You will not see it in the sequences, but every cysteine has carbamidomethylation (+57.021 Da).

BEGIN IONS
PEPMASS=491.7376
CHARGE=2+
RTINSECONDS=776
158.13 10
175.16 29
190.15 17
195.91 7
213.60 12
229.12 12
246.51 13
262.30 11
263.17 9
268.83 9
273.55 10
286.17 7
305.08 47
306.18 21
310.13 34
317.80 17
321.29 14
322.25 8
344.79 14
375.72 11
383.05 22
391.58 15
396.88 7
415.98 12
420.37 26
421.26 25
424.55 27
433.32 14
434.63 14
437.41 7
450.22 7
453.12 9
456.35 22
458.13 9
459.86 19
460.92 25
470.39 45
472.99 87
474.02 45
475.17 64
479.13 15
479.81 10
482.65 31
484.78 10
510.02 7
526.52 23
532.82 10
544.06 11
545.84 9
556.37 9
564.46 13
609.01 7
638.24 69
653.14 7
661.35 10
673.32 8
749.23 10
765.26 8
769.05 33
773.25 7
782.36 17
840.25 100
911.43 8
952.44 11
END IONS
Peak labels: [(195.91, "b3-H2O+"), (310.13, "y2+"), (456.35, "y8++"), (472.99, "b5+"), (482.65, "prec-H2O++"), (510.02, "y4+"), (544.06, "b6+"), (638.24, "y5+"), (673.32, "b7+"), (769.05, "y6+"), (840.25, "y7+"), (911.43, "y8+")]
Likeliest peptide: AAAMQAEYK [confident, 99%]
Molecular formula: C42H67N11O14S | Theoretical neutral mass: 981.4590 Da | Error: +1.7 ppm | Intensity explained: 33% | Cleavages seen: 7 of 8 | Species: Trichococcus patagoniensis | Order taken from the database: Y8-K9

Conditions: organism=Trichococcus patagoniensis. Sample details: strain: DSM 18806T; material: cells; treatment: growth at 30 °C; extract: French press lysate, in-gel tryptic digest; fraction: gel slice c. Proteins were subjected to digestion with trypsin. Instrument = LTQ Orbitrap; fragmentation = CID. Expect fragment mass errors of up to 0.5 m/z.